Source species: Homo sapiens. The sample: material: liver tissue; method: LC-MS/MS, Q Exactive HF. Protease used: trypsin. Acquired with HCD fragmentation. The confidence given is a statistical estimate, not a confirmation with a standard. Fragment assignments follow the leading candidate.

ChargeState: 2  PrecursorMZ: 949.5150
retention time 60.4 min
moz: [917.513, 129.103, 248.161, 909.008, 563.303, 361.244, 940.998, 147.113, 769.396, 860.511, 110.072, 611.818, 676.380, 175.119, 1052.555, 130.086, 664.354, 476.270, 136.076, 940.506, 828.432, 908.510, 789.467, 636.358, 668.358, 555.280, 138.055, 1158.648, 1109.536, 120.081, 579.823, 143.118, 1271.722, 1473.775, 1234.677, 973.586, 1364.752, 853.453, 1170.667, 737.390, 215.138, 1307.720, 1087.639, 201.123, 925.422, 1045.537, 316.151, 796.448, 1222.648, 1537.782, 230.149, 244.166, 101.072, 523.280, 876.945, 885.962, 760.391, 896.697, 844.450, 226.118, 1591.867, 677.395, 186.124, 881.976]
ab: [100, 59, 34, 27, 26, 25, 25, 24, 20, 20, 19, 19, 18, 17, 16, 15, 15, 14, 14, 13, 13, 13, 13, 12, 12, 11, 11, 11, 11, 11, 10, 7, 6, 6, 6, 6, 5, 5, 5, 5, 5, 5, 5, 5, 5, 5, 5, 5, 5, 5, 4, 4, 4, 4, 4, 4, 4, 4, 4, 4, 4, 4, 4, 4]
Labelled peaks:
immonium H 110.072
y1-H2O 129.103
y1-NH3 130.086
y1 147.113
internal LS 201.123
internal LT 215.138
b2-NH3 226.118
y2-H2O 230.149
y2 248.161
internal LSD 316.151
y3 361.244
y4 476.270
b11^2+ 555.280
y5 563.303
b12^2+ 611.818
a7 636.358
b7 664.354
b13^2+ 668.358
y6 676.380
b15-H2O^2+ 760.391
b15^2+ 769.396
y7 789.467
y16-CH4SO^2+ 796.448
y16^2+ 828.432
y8 860.511
y17-NH3^2+ 876.945
precursor-CH4SO^2+ 917.513
b9 925.422
precursor-H2O^2+ 940.506
precursor-NH3^2+ 940.998
y9 973.586
y10 1087.639
b11 1109.536
y11-CH4SO 1170.667
b12 1222.648
y11 1234.677
b13-CH4SO 1271.722
y13-CH4SO 1364.752
b15-CH4SO 1473.775
b15 1537.782
Candidates, best first:
- KNGGLGHM(+15.99)NIALLSDLTK (confidence 99%)
Modified residues: oxidation on M8
Formula: C81H140N24O26S
Mass error: +3.3 ppm
Bonds covered: 12 of 17
Protein's organism: Homo sapiens